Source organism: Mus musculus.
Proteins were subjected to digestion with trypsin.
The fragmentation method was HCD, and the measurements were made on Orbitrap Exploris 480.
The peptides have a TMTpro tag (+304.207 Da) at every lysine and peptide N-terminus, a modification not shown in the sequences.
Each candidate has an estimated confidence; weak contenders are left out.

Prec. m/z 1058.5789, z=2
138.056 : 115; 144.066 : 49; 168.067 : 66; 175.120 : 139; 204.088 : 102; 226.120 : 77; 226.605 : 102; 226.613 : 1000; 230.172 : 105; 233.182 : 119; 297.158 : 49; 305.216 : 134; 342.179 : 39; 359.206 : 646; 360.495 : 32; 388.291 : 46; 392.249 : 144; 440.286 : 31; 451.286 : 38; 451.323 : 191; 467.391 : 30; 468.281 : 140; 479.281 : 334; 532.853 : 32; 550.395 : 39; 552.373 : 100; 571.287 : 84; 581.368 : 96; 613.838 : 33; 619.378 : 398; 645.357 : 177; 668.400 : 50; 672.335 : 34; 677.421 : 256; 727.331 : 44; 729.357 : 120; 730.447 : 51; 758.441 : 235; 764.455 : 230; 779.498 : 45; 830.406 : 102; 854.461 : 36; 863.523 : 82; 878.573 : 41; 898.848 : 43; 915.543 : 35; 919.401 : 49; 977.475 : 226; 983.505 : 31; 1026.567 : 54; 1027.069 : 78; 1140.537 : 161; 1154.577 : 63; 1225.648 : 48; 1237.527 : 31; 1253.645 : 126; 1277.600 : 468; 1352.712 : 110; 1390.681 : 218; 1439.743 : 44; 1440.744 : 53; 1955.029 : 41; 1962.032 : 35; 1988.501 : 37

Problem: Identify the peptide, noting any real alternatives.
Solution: YLSGEENGVVSPEK
Certainty: 0.99

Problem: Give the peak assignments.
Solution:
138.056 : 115 [?]; 144.066 : 49 [?]; 168.067 : 66 [?]; 175.120 : 139 [?]; 204.088 : 102 [?]; 226.120 : 77 [?]; 226.605 : 102 [?]; 226.613 : 1000 [?]; 230.172 : 105 [?]; 233.182 : 119 [?]; 297.158 : 49 [?]; 305.216 : 134 [cleaved tag]; 342.179 : 39 [?]; 359.206 : 646 [?]; 360.495 : 32 [?]; 388.291 : 46 [?]; 392.249 : 144 [?]; 440.286 : 31 [a1]; 451.286 : 38 [?]; 451.323 : 191 [y1]; 467.391 : 30 [?]; 468.281 : 140 [b1]; 479.281 : 334 [?]; 532.853 : 32 [?]; 550.395 : 39 [?]; 552.373 : 100 [?]; 571.287 : 84 [?]; 581.368 : 96 [b2]; 613.838 : 33 [?]; 619.378 : 398 [?]; 645.357 : 177 [?]; 668.400 : 50 [b3]; 672.335 : 34 [?]; 677.421 : 256 [y3]; 727.331 : 44 [?]; 729.357 : 120 [?]; 730.447 : 51 [?]; 758.441 : 235 [?]; 764.455 : 230 [y4]; 779.498 : 45 [?]; 830.406 : 102 [?]; 854.461 : 36 [b5]; 863.523 : 82 [y5]; 878.573 : 41 [?]; 898.848 : 43 [?]; 915.543 : 35 [?]; 919.401 : 49 [?]; 977.475 : 226 [?]; 983.505 : 31 [b6]; 1026.567 : 54 [?]; 1027.069 : 78 [?]; 1140.537 : 161 [?]; 1154.577 : 63 [b8]; 1225.648 : 48 [a9]; 1237.527 : 31 [?]; 1253.645 : 126 [b9]; 1277.600 : 468 [?]; 1352.712 : 110 [b10]; 1390.681 : 218 [?]; 1439.743 : 44 [b11]; 1440.744 : 53 [b11+i]; 1955.029 : 41 [?]; 1962.032 : 35 [?]; 1988.501 : 37 [?]

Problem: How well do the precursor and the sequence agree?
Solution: With a calculated m/z of 1058.5745, the error comes to +4.1 ppm.

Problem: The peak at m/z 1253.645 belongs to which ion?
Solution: The peak at m/z 1253.645 is b9: the first 9 residues (YLSGEENGV), charge 1+.